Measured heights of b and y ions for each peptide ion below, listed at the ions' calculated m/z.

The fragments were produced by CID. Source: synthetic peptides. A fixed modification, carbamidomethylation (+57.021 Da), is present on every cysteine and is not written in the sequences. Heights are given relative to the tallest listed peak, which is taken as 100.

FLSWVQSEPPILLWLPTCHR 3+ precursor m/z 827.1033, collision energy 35
261.160;2 b(2)
287.132;1 y(4)^2
312.178;1 y(2)
335.658;1 y(5)^2
348.192;4 b(3)
392.200;2 y(6)^2
472.209;7 y(3)
485.240;3 y(7)^2
534.271;6 b(4)
573.256;5 y(4)
598.324;4 y(9)^2
633.340;16 b(5)
670.309;37 y(5)
703.392;2 y(11)^2
751.919;100 y(12)^2
761.398;10 b(6)
783.393;18 y(6)
816.440;16 y(13)^2
859.956;65 y(14)^2
923.985;96 y(15)^2
969.472;12 y(7)
973.519;73 y(16)^2
977.473;11 b(8)
1066.559;15 y(17)^2
1074.526;1 b(9)
1082.556;6 y(8)
1110.075;41 y(18)^2
1166.617;3 y(19)^2
1171.578;1 b(10)
1195.641;2 y(9)
1284.662;2 b(11)
1308.724;2 y(10)
1397.746;3 b(12)
1502.830;1 y(12)
1510.830;3 b(13)
1696.910;1 b(14)
1809.994;1 b(15)

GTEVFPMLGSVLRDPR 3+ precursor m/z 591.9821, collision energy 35
175.119;1 y(1)
194.103;1 y(3)^2
272.154;41 y(4)^2
272.172;41 y(2)
288.119;7 b(3)
378.230;1 y(6)^2
387.187;12 b(4)
387.199;12 y(3)
450.257;4 y(8)^2
534.256;14 b(5)
543.300;3 y(4)
572.319;2 y(10)^2
620.845;52 y(11)^2
631.309;1 b(6)
656.384;2 y(5)
694.374;100 b(13)^2
694.379;100 y(12)^2
743.914;54 y(13)^2
751.887;29 b(14)^2
755.452;2 y(6)
800.414;2 b(15)^2
808.435;42 y(14)^2
842.484;1 y(7)
858.959;1 y(15)^2
875.433;2 b(8)
899.506;1 y(8)
932.455;1 b(9)
1012.590;1 y(9)
1019.487;1 b(10)
1118.555;1 b(11)
1231.639;1 b(12)
1387.740;1 b(13)
1387.751;1 y(12)

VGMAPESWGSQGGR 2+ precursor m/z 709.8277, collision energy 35
232.140;1 y(2)
288.138;7 b(3)
289.162;3 y(3)
359.175;12 b(4)
374.180;1 y(7)^2
417.220;3 y(4)
456.228;1 b(5)
482.218;1 y(9)^2
504.252;5 y(5)
530.744;47 y(10)^2
561.274;22 y(6)
566.263;21 y(11)^2
585.270;4 b(6)
631.783;8 y(12)^2
660.294;6 y(13)^2
672.302;4 b(7)
747.353;10 y(7)
834.385;13 y(8)
858.381;7 b(8)
915.403;3 b(9)
963.428;5 y(9)
1002.435;2 b(10)
1060.481;100 y(10)
1130.494;3 b(11)
1131.518;8 y(11)
1187.515;1 b(12)
1244.536;1 b(13)
1262.558;1 y(12)
1319.580;1 y(13)

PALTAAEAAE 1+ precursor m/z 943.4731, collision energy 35
282.181;1 b(3)
383.229;3 b(4)
419.177;1 y(4)
454.266;8 b(5)
490.214;1 y(5)
525.303;15 b(6)
561.251;2 y(6)
654.346;37 b(7)
662.299;5 y(7)
725.383;85 b(8)
775.383;3 y(8)
796.420;100 b(9)
846.420;1 y(9)

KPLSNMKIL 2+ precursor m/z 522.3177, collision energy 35
226.155;3 b(2)
245.186;11 y(2)
336.181;1 b(6)^2
339.239;4 b(3)
353.202;1 y(6)^2
373.281;3 y(3)
400.228;8 b(7)^2
409.744;1 y(7)^2
426.271;1 b(4)
456.770;100 b(8)^2
458.270;12 y(8)^2
504.321;22 y(4)
540.314;2 b(5)
618.364;1 y(5)
671.354;10 b(6)
705.396;2 y(6)
799.449;30 b(7)
818.480;5 y(7)
912.534;5 b(8)
915.533;8 y(8)

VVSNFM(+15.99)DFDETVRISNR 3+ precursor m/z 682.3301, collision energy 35
199.144;1 b(2)
245.143;1 y(4)^2
286.176;1 b(3)
289.162;1 y(2)
323.193;1 y(5)^2
372.727;1 y(6)^2
376.194;2 y(3)
400.219;1 b(4)
423.251;2 y(7)^2
487.773;6 y(8)^2
489.278;1 y(4)
545.286;4 y(9)^2
547.287;1 b(5)
618.820;6 y(10)^2
645.379;1 y(5)
676.334;5 y(11)^2
694.323;1 b(6)
744.448;1 y(6)
749.851;18 y(12)^2
778.856;1 b(13)^2
809.350;1 b(7)
823.386;14 y(13)^2
835.398;1 b(14)^2
845.495;1 y(7)
880.407;11 y(14)^2
923.923;100 y(15)^2
956.418;1 b(8)
973.457;2 y(16)^2
974.538;1 y(8)
1071.445;1 b(9)
1089.565;1 y(9)
1200.488;1 b(10)
1236.633;1 y(10)
1301.535;1 b(11)
1351.660;1 y(11)
1400.604;1 b(12)
1498.695;1 y(12)

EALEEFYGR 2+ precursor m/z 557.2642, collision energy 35
175.119;4 y(1)
201.087;7 b(2)
232.140;30 y(2)
271.640;1 y(4)^2
314.171;9 b(3)
336.161;2 y(5)^2
395.204;96 y(3)
400.682;13 y(6)^2
443.214;17 b(4)
457.224;28 y(7)^2
492.743;5 y(8)^2
542.272;100 y(4)
572.256;7 b(5)
671.315;76 y(5)
719.325;10 b(6)
800.357;49 y(6)
882.388;6 b(7)
913.441;14 y(7)
939.409;2 b(8)
984.479;1 y(8)

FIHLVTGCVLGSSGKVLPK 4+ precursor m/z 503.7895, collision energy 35
147.113;1 y(1)
195.476;1 y(5)^3
214.483;1 y(6)^3
244.166;5 y(2)
256.155;1 b(4)^2
261.160;3 b(2)
272.504;1 y(8)^3
291.512;6 y(9)^3
292.710;1 y(5)^2
305.689;4 b(5)^2
321.221;1 y(6)^2
329.206;6 y(10)^3
356.213;7 b(6)^2
357.250;3 y(3)
362.229;10 y(11)^3
384.724;5 b(7)^2
398.219;5 b(3)
408.253;4 y(8)^2
415.573;10 y(12)^3
434.580;7 y(13)^3
436.764;63 y(9)^2
456.318;7 y(4)
464.739;21 b(8)^2
468.262;21 y(14)^3
493.306;100 y(10)^2
511.303;2 b(4)
514.273;4 b(9)^2
519.613;7 b(15)^3
538.980;2 y(16)^3
542.840;61 y(11)^2
552.636;4 b(16)^3
570.815;11 b(10)^2
584.413;4 y(5)
584.666;4 y(17)^3
590.331;7 b(17)^3
599.326;6 b(11)^2
610.371;11 b(5)
622.361;9 y(18)^3
622.855;20 y(12)^2
641.434;15 y(6)
642.842;9 b(12)^2
651.366;14 y(13)^2
686.358;1 b(13)^2
711.419;5 b(6)
728.466;2 y(7)
751.424;1 y(15)^2
768.440;2 b(7)
807.966;1 y(16)^2
815.499;2 y(8)
828.451;1 b(16)^2
872.520;1 y(9)
876.495;1 y(17)^2
928.471;9 b(8)
1027.539;4 b(9)

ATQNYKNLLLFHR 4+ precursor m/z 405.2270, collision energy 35
153.754;1 y(3)^3
156.593;1 y(2)^2
173.092;9 b(2)
175.119;2 y(1)
191.448;1 y(4)^3
229.143;1 y(5)^3
230.127;6 y(3)^2
266.838;1 y(6)^3
286.669;9 y(4)^2
301.151;1 b(3)
304.852;1 y(7)^3
312.178;8 y(2)
343.211;4 y(5)^2
347.550;1 y(8)^3
399.753;4 y(6)^2
410.701;1 b(7)^2
415.194;2 b(4)
456.774;6 y(7)^2
459.246;26 y(3)
467.243;4 b(8)^2
482.605;100 y(11)^3
516.288;62 y(12)^3
523.785;3 b(9)^2
572.330;24 y(4)
578.257;2 b(5)
580.327;1 b(10)^2
602.353;2 y(9)^2
659.375;3 y(10)^2
685.414;2 y(5)
706.352;1 b(6)
723.404;1 y(11)^2
798.498;1 y(6)
820.395;1 b(7)
912.541;1 y(7)
933.479;1 b(8)
1046.563;1 b(9)
1159.647;1 b(10)

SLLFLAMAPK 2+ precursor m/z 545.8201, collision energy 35
201.123;34 b(2)
244.166;43 y(2)
259.144;1 y(5)^2
314.207;31 b(3)
315.203;74 y(3)
389.220;2 y(7)^2
446.243;66 y(4)
461.276;28 b(4)
502.304;6 y(9)^2
517.280;81 y(5)
574.360;24 b(5)
630.364;52 y(6)
645.397;25 b(6)
776.438;64 b(7)
777.433;100 y(7)
847.475;66 b(8)
890.517;97 y(8)
944.527;5 b(9)
1003.601;1 y(9)

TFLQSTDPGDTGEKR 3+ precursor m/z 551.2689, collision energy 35
175.119;1 y(1)
245.143;1 y(4)^2
249.123;17 b(2)
295.666;2 y(5)^2
303.214;2 y(2)
353.180;1 y(6)^2
362.207;6 b(3)
381.691;1 y(7)^2
430.217;38 y(8)^2
432.257;1 y(3)
487.731;3 y(9)^2
489.278;1 y(4)
490.266;4 b(4)
538.254;8 y(10)^2
577.298;2 b(5)
581.770;23 y(11)^2
590.326;1 y(5)
645.800;35 y(12)^2
678.346;1 b(6)
702.342;100 y(13)^2
705.353;1 y(6)
739.344;1 b(14)^2
762.374;1 y(7)
775.876;2 y(14)^2
793.373;6 b(7)
859.427;5 y(8)
890.425;1 b(8)
947.447;1 b(9)
974.454;1 y(9)
1062.474;1 b(10)
1075.501;1 y(10)
1162.533;1 y(11)
1163.521;1 b(11)
1220.543;1 b(12)
1349.586;1 b(13)

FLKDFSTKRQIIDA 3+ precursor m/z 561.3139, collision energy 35
195.131;1 b(3)^2
205.082;5 y(2)
261.160;3 b(2)
318.166;2 y(3)
326.179;2 b(5)^2
358.208;2 y(6)^2
389.255;3 b(3)
420.219;2 b(7)^2
422.256;2 y(7)^2
431.250;5 y(4)
484.266;42 b(8)^2
504.282;34 b(4)
516.296;100 y(9)^2
589.830;18 y(10)^2
626.346;4 b(10)^2
647.344;15 y(11)^2
651.350;5 b(5)
682.888;18 b(11)^2
711.391;54 y(12)^2
715.410;4 y(6)
738.382;9 b(6)
739.430;40 b(12)^2
767.933;10 y(13)^2
796.943;11 b(13)^2
839.430;2 b(7)
843.505;2 y(7)
944.552;1 y(8)
967.525;1 b(8)
1031.584;1 y(9)
1178.653;1 y(10)
1293.680;1 y(11)

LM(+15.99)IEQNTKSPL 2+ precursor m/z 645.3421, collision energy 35
229.155;62 y(2)
261.127;13 b(2)
273.168;1 y(5)^2
316.187;26 y(3)
330.190;1 y(6)^2
374.211;6 b(3)
394.219;1 y(7)^2
444.282;13 y(4)
458.740;1 y(8)^2
487.752;1 b(8)^2
503.253;6 b(4)
515.282;3 y(9)^2
531.268;8 b(9)^2
545.329;8 y(5)
579.795;14 b(10)^2
588.800;5 y(10)^2
631.312;6 b(5)
659.372;6 y(6)
745.355;6 b(6)
787.431;8 y(7)
846.403;11 b(7)
916.473;11 y(8)
974.498;35 b(8)
1029.557;23 y(9)
1061.530;100 b(9)
1158.582;1 b(10)
1176.593;1 y(10)

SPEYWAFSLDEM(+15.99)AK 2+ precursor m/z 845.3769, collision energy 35
314.135;10 b(3)
365.185;3 y(3)
405.189;1 y(7)^2
477.198;18 b(4)
494.228;10 y(4)
514.242;1 y(9)^2
607.282;3 y(10)^2
609.255;27 y(5)
663.277;35 b(5)
722.339;31 y(6)
734.314;38 b(6)
753.334;3 y(12)^2
801.861;8 y(13)^2
809.371;83 y(7)
881.383;26 b(7)
956.439;96 y(8)
968.415;9 b(8)
1027.476;100 y(9)
1081.499;7 b(9)
1196.526;11 b(10)
1213.556;81 y(10)
1325.568;4 b(11)
1376.619;18 y(11)
1472.604;4 b(12)
1505.662;4 y(12)